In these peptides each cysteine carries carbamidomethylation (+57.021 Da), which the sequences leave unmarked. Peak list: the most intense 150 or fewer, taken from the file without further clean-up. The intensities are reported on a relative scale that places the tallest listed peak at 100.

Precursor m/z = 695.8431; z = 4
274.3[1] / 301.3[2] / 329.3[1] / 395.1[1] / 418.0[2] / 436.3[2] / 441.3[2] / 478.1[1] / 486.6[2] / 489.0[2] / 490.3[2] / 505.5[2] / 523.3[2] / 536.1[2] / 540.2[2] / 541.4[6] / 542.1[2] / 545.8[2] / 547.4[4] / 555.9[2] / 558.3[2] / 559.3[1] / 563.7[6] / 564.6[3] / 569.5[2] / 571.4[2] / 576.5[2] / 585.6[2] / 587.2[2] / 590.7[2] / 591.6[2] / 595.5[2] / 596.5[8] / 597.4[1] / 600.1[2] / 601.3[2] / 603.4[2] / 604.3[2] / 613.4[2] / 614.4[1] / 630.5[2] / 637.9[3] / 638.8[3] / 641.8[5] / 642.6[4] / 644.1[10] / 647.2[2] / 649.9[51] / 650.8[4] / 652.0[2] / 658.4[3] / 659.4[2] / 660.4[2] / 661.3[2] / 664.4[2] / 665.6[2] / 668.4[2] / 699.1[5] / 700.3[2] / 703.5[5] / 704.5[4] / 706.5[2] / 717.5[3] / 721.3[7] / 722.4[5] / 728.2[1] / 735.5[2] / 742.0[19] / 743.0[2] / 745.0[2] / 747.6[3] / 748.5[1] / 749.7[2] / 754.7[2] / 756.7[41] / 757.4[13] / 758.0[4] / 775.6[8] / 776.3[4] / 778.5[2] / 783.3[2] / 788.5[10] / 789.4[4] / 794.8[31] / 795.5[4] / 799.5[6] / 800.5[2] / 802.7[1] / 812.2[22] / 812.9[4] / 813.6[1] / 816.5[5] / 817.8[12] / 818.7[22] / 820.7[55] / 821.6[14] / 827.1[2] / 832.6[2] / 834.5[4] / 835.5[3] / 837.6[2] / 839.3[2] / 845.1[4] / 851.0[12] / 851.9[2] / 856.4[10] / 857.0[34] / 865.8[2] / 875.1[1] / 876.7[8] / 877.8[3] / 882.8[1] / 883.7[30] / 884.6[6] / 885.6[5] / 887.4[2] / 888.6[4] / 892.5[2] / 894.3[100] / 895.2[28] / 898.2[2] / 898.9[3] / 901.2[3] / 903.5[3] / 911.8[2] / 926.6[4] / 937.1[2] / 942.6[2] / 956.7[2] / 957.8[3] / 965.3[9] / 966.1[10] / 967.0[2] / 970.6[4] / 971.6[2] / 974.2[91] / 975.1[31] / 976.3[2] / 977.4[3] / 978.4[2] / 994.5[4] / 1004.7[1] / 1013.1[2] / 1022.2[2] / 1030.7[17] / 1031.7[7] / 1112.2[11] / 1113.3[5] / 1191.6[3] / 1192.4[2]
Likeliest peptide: VNDAGTYICFQDNGVRPALEHYIK (high)
Modifications: only the fixed ones; Chemical formula: C123H186N34O38S; Calculated mass: 2779.3388 Da; Protein match: Interference hedgehog (ihog, Q9VM64); Residues: 322-345; Neutral mass: 2779.343 Da; Order not shown by the fragments: V1-A4, D12-R16, P17-K24
Labelled peaks:
540.2  b6-H2O
596.5  y15^3
649.9  y16^3
721.3  b7
742.0  y18^3
756.7  y13^2
775.6  y19^3
794.8  y20^3
820.7  y14^2
834.5  b8
856.4  y7-NH3 or y22^3
894.3  y15^2
970.6  y8
971.6  y8 M+1
974.2  y16^2
977.4  b9-NH3
994.5  b9
1030.7  y17^2
1112.2  y18^2

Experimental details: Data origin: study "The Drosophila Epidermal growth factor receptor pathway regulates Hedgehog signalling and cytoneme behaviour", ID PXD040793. Sample origin: Drosophila melanogaster. The study asks how the EGFR pathway regulates Hedgehog signalling and cytoneme behaviour in Drosophila epithelia, with a focus on the Hh co-receptor Ihog. To find Ihog-binding proteins, larvae expressing Ihog-RFP or RFP alone were lysed, the tagged proteins were pulled down with RFP-Trap beads, and the co-precipitated proteins were identified by LC-MS/MS. The peptides result from digestion with trypsin. Fragmentation by CID; spectra measured on LTQ Orbitrap Velos. Low-resolution MS/MS; allow 0.5 m/z on fragment masses.